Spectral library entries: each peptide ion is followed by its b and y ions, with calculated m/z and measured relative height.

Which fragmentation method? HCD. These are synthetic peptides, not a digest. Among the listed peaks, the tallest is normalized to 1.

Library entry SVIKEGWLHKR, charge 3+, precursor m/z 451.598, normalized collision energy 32
175.1190 0.32 "y1"
187.1077 0.33 "b2"
220.6400 0.14 "y3++"
277.1821 0.06 "y4++"
300.1918 0.01 "b3"
303.2139 0.24 "y2"
370.2217 0.03 "y5++"
398.7325 0.12 "y6++"
440.2728 0.59 "y3"
463.2538 0.26 "y7++"
527.3013 1.00 "y8++"
553.3569 0.28 "y4"
557.3293 0.01 "b5"
583.8433 0.56 "y9++"
589.8376 0.01 "b10++"
633.3775 0.03 "y10++"
739.4362 0.08 "y5"
796.4576 0.42 "y6"
800.4301 0.04 "b7"
925.5002 0.66 "y7"
1053.5952 0.05 "y8"

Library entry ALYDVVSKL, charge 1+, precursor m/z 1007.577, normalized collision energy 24
260.1969 0.05 "y2"
347.2289 0.20 "y3"
446.2973 0.36 "y4"
463.2187 0.20 "b4"
545.3657 0.19 "y5"
562.2871 0.94 "b5"
660.3926 0.11 "y6"
661.3555 1.00 "b6"
748.3876 0.61 "b7"
823.4560 0.11 "y7"
876.4825 0.65 "b8"

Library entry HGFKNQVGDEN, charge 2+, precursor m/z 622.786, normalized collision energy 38
133.0608 0.77 "y1"
195.0876 1.00 "b2"
262.1034 0.18 "y2"
292.6506 0.11 "b5++"
342.1561 0.50 "b3"
356.6799 0.22 "b6++"
377.1303 0.05 "y3"
406.2141 0.13 "b7++"
434.1518 0.04 "y4"
434.7249 0.09 "b8++"
470.2510 0.22 "b4"
492.2383 0.40 "b9++"
525.7462 0.03 "y9++"
533.2202 0.08 "y5"
556.7596 0.05 "b10++"
584.2939 0.13 "b5"
661.2787 0.02 "y6"
712.3525 0.30 "b6"
775.3217 0.01 "y7"
811.4210 0.19 "b7"
868.4424 0.07 "b8"
903.4166 0.03 "y8"
983.4694 0.10 "b9"
1050.4851 0.02 "y9"
1107.5065 0.05 "y10"
1112.5120 0.03 "b10"

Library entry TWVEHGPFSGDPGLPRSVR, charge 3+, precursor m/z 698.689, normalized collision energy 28
175.1190 0.04 "y1"
288.1343 0.06 "b2"
387.2027 0.02 "b3"
441.2694 1.00 "y8++"
653.3042 0.05 "b5"
692.8702 0.07 "y13++"
710.3256 0.02 "b6"
721.3810 0.14 "y14++"
789.9104 0.07 "y15++"
854.4317 0.04 "y16++"
881.5316 0.06 "y8"
903.9659 0.05 "y17++"
954.4468 0.02 "b8"
1213.5272 0.21 "b11"

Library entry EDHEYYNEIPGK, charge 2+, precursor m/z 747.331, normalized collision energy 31
147.1128 0.09 "y1"
204.1343 0.19 "y2"
301.1870 1.00 "y3"
382.1357 0.11 "b3"
414.2711 0.05 "y4"
511.1783 0.14 "b4"
625.2960 0.05 "y10++"
657.3566 0.01 "y6"
674.2416 0.11 "b5"
820.4199 0.02 "y7"
837.3050 0.09 "b6"
951.3479 0.08 "b7"
983.4833 0.04 "y8"
1080.3905 0.24 "b8"
1112.5259 0.03 "y9"
1193.4746 0.10 "b9"

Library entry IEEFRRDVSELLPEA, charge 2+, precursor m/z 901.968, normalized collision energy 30
316.1503 1.00 "y3"
631.3122 0.38 "b10++"
687.8542 0.38 "b11++"
716.3832 0.25 "y12++"
744.3963 0.75 "b12++"
780.9045 0.25 "y13++"
857.4615 0.38 "y8"